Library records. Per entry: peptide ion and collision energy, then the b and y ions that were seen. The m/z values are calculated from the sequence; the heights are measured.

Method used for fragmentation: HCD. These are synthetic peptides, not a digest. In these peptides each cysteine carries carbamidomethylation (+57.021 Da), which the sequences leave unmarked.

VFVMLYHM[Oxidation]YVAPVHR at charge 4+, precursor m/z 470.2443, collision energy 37
175.119 [422] = y1
247.144 [456] = b2
254.653 [226] = y4²⁺
290.172 [15] = y5²⁺
312.178 [244] = y2
346.213 [50] = b3
411.246 [228] = y3
421.238 [17] = y7²⁺
494.755 [18] = y8²⁺
508.299 [999] = y4
563.285 [194] = y9²⁺
579.336 [679] = y5
644.816 [51] = y10²⁺
678.405 [314] = y6
701.358 [58] = y11²⁺
766.879 [72] = y12²⁺
841.468 [491] = y7
988.503 [172] = y8
1125.562 [17] = y9

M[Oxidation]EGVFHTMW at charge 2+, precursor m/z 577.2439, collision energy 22
205.097 [999] = y1
277.085 [245] = b2
336.138 [96] = y2
409.679 [125] = b7²⁺
475.199 [154] = b8²⁺
574.244 [115] = y4
721.313 [203] = y5
818.350 [123] = b7
820.381 [91] = y6
877.403 [410] = y7
949.391 [555] = b8

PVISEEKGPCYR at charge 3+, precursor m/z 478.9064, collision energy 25
175.119 [17] = y1
197.128 [285] = b2
298.136 [23] = y4²⁺
310.213 [46] = b3
326.647 [64] = y5²⁺
338.182 [9] = y2
390.695 [28] = y6²⁺
397.245 [10] = b4
420.727 [15] = b8²⁺
455.216 [110] = y7²⁺
469.253 [18] = b9²⁺
498.213 [16] = y3
519.737 [46] = y8²⁺
563.253 [385] = y9²⁺
595.266 [59] = y4
619.795 [999] = y10²⁺
652.287 [171] = y5
655.330 [15] = b6
669.330 [290] = y11²⁺
780.382 [22] = y6
783.425 [13] = b7
909.425 [12] = y7
1038.467 [10] = y8

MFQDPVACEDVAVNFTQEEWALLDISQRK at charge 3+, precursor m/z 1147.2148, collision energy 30
147.113 [170] = y1
279.116 [859] = b2
407.175 [707] = b3
518.305 [670] = y4
522.202 [999] = b4
619.254 [183] = b5
631.389 [761] = y5
718.323 [252] = b6
746.416 [639] = y6
789.360 [350] = b7
859.500 [621] = y7
972.584 [456] = y8
989.505 [253] = y16²⁺
1043.621 [471] = y9
1074.558 [479] = y18²⁺
1181.605 [359] = y20²⁺
1229.700 [416] = y10
1246.127 [330] = y21²⁺
1326.142 [336] = y22²⁺
1358.743 [220] = y11
1361.661 [533] = y23²⁺
1459.721 [841] = y25²⁺
1487.785 [248] = y12

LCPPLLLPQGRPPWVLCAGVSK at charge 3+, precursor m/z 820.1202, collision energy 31
147.113 [108] = y1
234.145 [240] = y2
274.122 [426] = b2
333.213 [21] = y3
371.175 [20] = b3
390.235 [63] = y4
461.272 [34] = y5
581.312 [24] = b5
607.324 [48] = y11²⁺
621.302 [62] = y6
694.396 [36] = b6
713.885 [29] = y13²⁺
734.387 [52] = y7
826.440 [999] = y15²⁺
833.455 [26] = y8
862.987 [55] = b15²⁺
882.983 [297] = y16²⁺
939.525 [209] = y17²⁺
996.067 [121] = y18²⁺
1044.593 [374] = y19²⁺
1093.119 [958] = y20²⁺
1116.587 [40] = y10
1213.640 [49] = y11
1651.874 [101] = y15

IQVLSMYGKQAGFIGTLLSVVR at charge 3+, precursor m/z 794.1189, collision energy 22
175.119 [60] = y1
242.150 [345] = b2
274.187 [66] = y2
341.218 [247] = b3
373.256 [103] = y3
454.302 [102] = b4
460.288 [336] = y4
479.308 [94] = y9²⁺
541.334 [34] = b5
552.842 [40] = y10²⁺
573.372 [395] = y5
574.810 [37] = b10²⁺
610.329 [51] = b11²⁺
638.840 [82] = b12²⁺
672.375 [83] = b6
686.456 [133] = y6
712.374 [605] = b13²⁺
768.916 [343] = b14²⁺
773.459 [117] = y15²⁺
787.504 [210] = y7
797.427 [167] = b15²⁺
835.438 [91] = b7
844.525 [999] = y8
847.950 [129] = b16²⁺
854.991 [134] = y16²⁺
904.492 [90] = b17²⁺
920.511 [96] = y17²⁺
957.609 [178] = y9
961.034 [120] = b18²⁺
964.027 [220] = y18²⁺
1004.550 [50] = b19²⁺
1020.555 [199] = b9
1020.569 [199] = y19²⁺
1070.103 [313] = y20²⁺
1104.678 [51] = y10
1148.613 [26] = b10
1161.699 [72] = y11
1219.650 [24] = b11
1232.736 [23] = y12
1276.672 [62] = b12
1423.740 [78] = b13

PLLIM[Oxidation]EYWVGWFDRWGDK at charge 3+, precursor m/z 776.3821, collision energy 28
147.113 [217] = y1
211.144 [999] = b2
262.140 [37] = y2
319.161 [51] = y3
324.228 [613] = b3
331.174 [52] = y5²⁺
437.312 [142] = b4
462.222 [48] = y7²⁺
505.241 [37] = y4
555.262 [69] = y8²⁺
583.773 [273] = y9²⁺
633.307 [196] = y10²⁺
661.342 [112] = y5
713.390 [101] = b6
726.346 [64] = y11²⁺
807.878 [174] = y12²⁺
872.399 [205] = y13²⁺
876.454 [225] = b7
923.437 [311] = y7
945.917 [542] = y14²⁺
1002.459 [601] = y15²⁺
1059.001 [743] = y16²⁺
1062.533 [140] = b8
1091.017 [37] = b17²⁺
1109.516 [175] = y8
1115.543 [235] = y17²⁺
1166.538 [740] = y9
1265.606 [226] = y10
1451.686 [65] = y11

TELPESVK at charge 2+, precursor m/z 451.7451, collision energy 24
147.113 [29] = y1
231.098 [963] = b2
280.158 [72] = y5²⁺
333.213 [57] = y3
336.700 [58] = y6²⁺
344.182 [119] = b3
462.256 [25] = y4
559.309 [999] = y5
672.393 [973] = y6
801.435 [138] = y7

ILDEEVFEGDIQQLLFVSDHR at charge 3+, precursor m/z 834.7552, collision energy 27
175.119 [57] = y1
227.175 [363] = b2
312.178 [245] = y2
342.202 [204] = b3
380.690 [13] = y6²⁺
427.205 [61] = y3
437.233 [23] = y7²⁺
471.245 [112] = b4
493.775 [24] = y8²⁺
514.237 [311] = y4
557.804 [27] = y9²⁺
600.288 [171] = b5
613.305 [262] = y5
621.833 [35] = y10²⁺
678.375 [66] = y11²⁺
699.356 [165] = b6
735.889 [41] = y12²⁺
760.374 [442] = y6
764.399 [336] = y13²⁺
828.921 [314] = y14²⁺
846.424 [45] = b7
873.458 [312] = y7
902.455 [999] = y15²⁺
951.989 [470] = y16²⁺
975.467 [40] = b8
986.542 [147] = y8
1016.510 [283] = y17²⁺
1032.488 [11] = b9
1081.032 [200] = y18²⁺
1114.600 [146] = y9
1138.545 [845] = y19²⁺
1147.515 [56] = b10
1195.087 [140] = y20²⁺
1242.659 [97] = y10
1260.599 [17] = b11
1355.743 [50] = y11
1388.658 [14] = b12
1470.770 [10] = y12
1516.717 [29] = b13
1527.791 [57] = y13
1629.801 [15] = b14
1656.834 [24] = y14

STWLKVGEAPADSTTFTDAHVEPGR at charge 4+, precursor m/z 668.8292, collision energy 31
175.119 [42] = y1
189.087 [250] = b2
232.140 [13] = y2
329.193 [566] = y3
347.685 [143] = y6²⁺
375.166 [198] = b3
383.204 [207] = y7²⁺
440.717 [60] = y8²⁺
444.218 [19] = y12³⁺
451.243 [14] = b8²⁺
458.236 [347] = y4
486.761 [37] = b9²⁺
488.250 [103] = b4
491.241 [155] = y9²⁺
535.287 [22] = b10²⁺
557.304 [294] = y5
564.775 [296] = y10²⁺
567.601 [999] = y16³⁺
570.806 [12] = b11²⁺
591.280 [57] = y17³⁺
615.299 [388] = y11²⁺
665.823 [236] = y12²⁺
671.836 [15] = b13²⁺
694.363 [195] = y6
709.339 [289] = y13²⁺
715.414 [90] = b6
729.022 [127] = y21³⁺
765.400 [132] = y7
766.717 [54] = y22³⁺
766.852 [401] = y14²⁺
802.371 [265] = y15²⁺
828.743 [93] = y23³⁺
850.897 [294] = y16²⁺
880.427 [107] = y8
886.416 [38] = y17²⁺
901.478 [106] = b8
972.515 [266] = b9
979.448 [49] = y19²⁺
981.475 [152] = y9
1028.982 [36] = y20²⁺
1128.543 [87] = y10
1140.605 [13] = b11
1229.591 [47] = y11
1330.639 [16] = y12
1417.671 [14] = y13
1532.698 [10] = y14

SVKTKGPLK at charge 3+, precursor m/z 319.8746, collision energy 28
147.113 [999] = y1
207.639 [144] = y4²⁺
260.197 [196] = y2
386.258 [397] = y7²⁺
414.271 [500] = y4
542.366 [160] = y5
643.414 [780] = y6

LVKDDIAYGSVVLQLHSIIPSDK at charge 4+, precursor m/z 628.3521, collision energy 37
147.113 [157] = y1
213.160 [101] = b2
262.140 [151] = y2
349.172 [118] = y3
446.225 [999] = y4
448.745 [53] = y8²⁺
456.282 [59] = b4
505.287 [27] = y9²⁺
559.309 [168] = y5
569.317 [127] = y10²⁺
571.309 [174] = b5
625.859 [147] = y11²⁺
651.367 [115] = b18³⁺
672.393 [41] = y6
675.393 [215] = y12²⁺
684.393 [142] = b6
687.387 [32] = b13²⁺
755.430 [244] = b7
759.425 [178] = y7
768.443 [24] = y14²⁺
796.954 [60] = y15²⁺
878.486 [31] = y16²⁺
896.484 [169] = y8
1009.568 [98] = y9
1062.547 [22] = b10
1137.626 [61] = y10
1250.710 [62] = y11
1349.779 [32] = y12

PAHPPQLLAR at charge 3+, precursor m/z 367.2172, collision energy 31
153.582 [13] = b3²⁺
169.097 [30] = b2
175.119 [412] = y1
180.124 [22] = y3²⁺
202.108 [37] = b4²⁺
236.666 [18] = y4²⁺
246.156 [421] = y2
250.634 [26] = b5²⁺
306.156 [662] = b3
314.664 [424] = b6²⁺
349.221 [457] = y6²⁺
359.240 [916] = y3
371.206 [80] = b7²⁺
397.748 [715] = y7²⁺
403.209 [218] = b4
466.277 [16] = y8²⁺
472.324 [999] = y4
500.262 [132] = b5
501.796 [20] = y9²⁺
600.383 [296] = y5
628.320 [249] = b6
697.436 [452] = y6
741.404 [61] = b7
794.488 [421] = y7